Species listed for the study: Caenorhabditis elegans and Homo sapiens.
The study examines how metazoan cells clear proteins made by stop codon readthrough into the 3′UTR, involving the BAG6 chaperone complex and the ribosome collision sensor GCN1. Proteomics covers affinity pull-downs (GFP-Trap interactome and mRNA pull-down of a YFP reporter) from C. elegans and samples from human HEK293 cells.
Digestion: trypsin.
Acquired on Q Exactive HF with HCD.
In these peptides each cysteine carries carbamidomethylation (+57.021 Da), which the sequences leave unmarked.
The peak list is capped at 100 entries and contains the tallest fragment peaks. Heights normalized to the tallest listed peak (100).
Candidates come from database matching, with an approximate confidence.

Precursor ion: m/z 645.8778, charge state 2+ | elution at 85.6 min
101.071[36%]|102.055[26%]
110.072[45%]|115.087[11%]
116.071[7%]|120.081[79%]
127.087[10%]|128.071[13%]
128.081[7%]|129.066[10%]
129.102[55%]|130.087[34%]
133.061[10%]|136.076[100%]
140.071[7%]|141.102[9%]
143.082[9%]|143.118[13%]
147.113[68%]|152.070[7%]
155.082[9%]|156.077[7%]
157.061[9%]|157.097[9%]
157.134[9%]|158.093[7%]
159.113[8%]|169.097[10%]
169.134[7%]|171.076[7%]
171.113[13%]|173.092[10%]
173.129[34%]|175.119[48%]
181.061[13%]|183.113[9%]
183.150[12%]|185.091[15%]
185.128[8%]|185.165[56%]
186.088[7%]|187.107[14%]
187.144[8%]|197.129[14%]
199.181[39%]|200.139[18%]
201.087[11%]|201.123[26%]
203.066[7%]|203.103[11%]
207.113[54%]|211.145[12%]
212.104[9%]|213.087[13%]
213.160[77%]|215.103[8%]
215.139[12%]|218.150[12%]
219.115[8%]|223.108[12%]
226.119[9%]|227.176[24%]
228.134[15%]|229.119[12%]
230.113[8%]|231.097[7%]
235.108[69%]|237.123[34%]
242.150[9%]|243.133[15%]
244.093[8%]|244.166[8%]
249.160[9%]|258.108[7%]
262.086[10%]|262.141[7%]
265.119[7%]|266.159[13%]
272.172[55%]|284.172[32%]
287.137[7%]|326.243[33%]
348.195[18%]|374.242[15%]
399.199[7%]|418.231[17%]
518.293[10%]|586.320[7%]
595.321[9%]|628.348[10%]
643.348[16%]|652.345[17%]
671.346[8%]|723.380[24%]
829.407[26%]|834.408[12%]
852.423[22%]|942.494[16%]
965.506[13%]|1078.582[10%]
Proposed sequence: VLLIEAGPVDHK, 0.99
Formula: C59H99N15O17
Monoisotopic mass: 1289.7343 Da
Explained intensity: 30%
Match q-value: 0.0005
Protein: Glucose-methanol-choline oxidoreductase N-terminal domain-containing protein (chdh-1, Q18429)
Protein positions: 64-75
Taxon: Caenorhabditis elegans
Measured neutral mass: 1289.741 Da
Assignments: {"E immonium": 102.055, "H immonium": 110.072, "y1-H2O": 129.102, "y1-NH3": 130.087, "y1": 147.113, "a2": 185.165, "b2": 213.160, "internal-AGP": 226.119, "internal-EAG": 258.108, "y2-H2O": 266.159, "y2": 284.172, "b3": 326.243, "y3": 399.199, "y5": 595.321, "y6": 652.345, "y7": 723.380, "y8-H2O": 834.408, "y8": 852.423, "y9": 965.506, "y10": 1078.582}